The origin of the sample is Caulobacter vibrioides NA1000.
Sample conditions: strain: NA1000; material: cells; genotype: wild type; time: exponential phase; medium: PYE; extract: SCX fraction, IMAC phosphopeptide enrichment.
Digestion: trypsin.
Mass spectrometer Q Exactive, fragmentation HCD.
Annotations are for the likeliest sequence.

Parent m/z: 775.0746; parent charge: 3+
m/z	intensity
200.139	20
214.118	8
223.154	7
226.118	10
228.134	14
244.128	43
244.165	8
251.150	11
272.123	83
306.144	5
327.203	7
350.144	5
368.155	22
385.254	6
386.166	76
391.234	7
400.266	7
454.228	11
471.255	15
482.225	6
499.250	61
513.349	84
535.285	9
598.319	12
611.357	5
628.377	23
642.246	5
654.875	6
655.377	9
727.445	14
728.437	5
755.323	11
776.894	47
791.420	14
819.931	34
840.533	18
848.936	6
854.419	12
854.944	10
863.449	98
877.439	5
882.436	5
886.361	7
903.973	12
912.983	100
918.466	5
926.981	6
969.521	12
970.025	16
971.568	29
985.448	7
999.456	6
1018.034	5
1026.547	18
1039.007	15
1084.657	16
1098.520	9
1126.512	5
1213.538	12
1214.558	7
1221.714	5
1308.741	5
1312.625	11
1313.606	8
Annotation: y2 +PK (244.165); y3 +R (400.266); y4 +L (513.349); y5 +D (628.377); y6 +V (727.445); y7 +L (840.533); y8 +M (971.568); y9 +L (1084.657); y10 +H (1221.714); y10 2+ (611.357); y11 +S (1308.741); y11 2+ (654.875); y14 2+ +GTD (791.420); y15 2+ +G (819.931); y16 2+ +S (863.449); y17 2+ +V (912.983); y18 2+ +I (969.521); y19 2+ +N (1026.547); b3 +(fo)-SGV (272.123); b4 +N (386.166); b5 +I (499.250); b6 +V (598.319); y16-NH3 2+ (854.944); y17-H2O 2+ (903.973); y19-NH3 2+ (1018.034); b4-H2O (368.155); b5-NH3 (482.225); b10-H2O (882.436); a3 (244.128); a5 (471.255); int NI-CO (200.139); int VN (214.118); int HL-CO (223.154); int NI (228.134); int HL (251.150); int VNI (327.203); y11 2+ M+1 (655.377); y18 2+ M+1 (970.025)
Best candidate: (fo)-SGVNIVSGGTDSHLMLVDLRPK
Probability: 80%
Observed mass: 2322.202 Da